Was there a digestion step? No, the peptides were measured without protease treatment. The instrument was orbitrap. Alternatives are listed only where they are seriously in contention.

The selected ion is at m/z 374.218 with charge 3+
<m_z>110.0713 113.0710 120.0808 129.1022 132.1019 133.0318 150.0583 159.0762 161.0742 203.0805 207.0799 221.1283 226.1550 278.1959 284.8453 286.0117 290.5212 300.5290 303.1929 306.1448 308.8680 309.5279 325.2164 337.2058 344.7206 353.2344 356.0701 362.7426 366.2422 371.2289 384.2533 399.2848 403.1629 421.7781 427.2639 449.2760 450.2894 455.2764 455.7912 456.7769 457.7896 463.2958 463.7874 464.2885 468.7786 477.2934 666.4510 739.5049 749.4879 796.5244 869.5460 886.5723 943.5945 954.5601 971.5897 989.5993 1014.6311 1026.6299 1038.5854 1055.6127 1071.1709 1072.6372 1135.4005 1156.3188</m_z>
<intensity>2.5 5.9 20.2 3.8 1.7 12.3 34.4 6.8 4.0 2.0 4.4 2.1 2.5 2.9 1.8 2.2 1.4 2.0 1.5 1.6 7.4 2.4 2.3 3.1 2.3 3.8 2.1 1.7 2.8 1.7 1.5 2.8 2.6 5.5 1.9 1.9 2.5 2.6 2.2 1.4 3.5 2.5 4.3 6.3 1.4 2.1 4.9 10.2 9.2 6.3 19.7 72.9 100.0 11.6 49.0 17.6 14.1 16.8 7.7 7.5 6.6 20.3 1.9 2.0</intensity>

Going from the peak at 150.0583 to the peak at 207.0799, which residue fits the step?
With a residue mass of 57.0215, glycine (G) matches the gap of 57.0216.

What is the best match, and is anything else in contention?
KRRPKTFGM, confident, 98%

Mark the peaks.
120.0808 (immonium F), 150.0583 (y1), 207.0799 (y2), 306.1448 (int TFG), 325.2164 (b5-NH3²⁺), 384.2533 (b6²⁺), 449.2760 (b7-NH3²⁺), 457.7896 (b7²⁺), 477.2934 (b8-H2O²⁺), 666.4510 (b5), 749.4879 (b6-H2O), 943.5945 (a8), 954.5601 (b8-NH3), 971.5897 (b8)

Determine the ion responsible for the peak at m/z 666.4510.
Ion b5 is the peak at m/z 666.4510: the first 5 residues (KRRPK), charge 1+.

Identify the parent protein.
Regulator of G-protein signaling 1 (RGS1, Q08116), residues 40 to 48.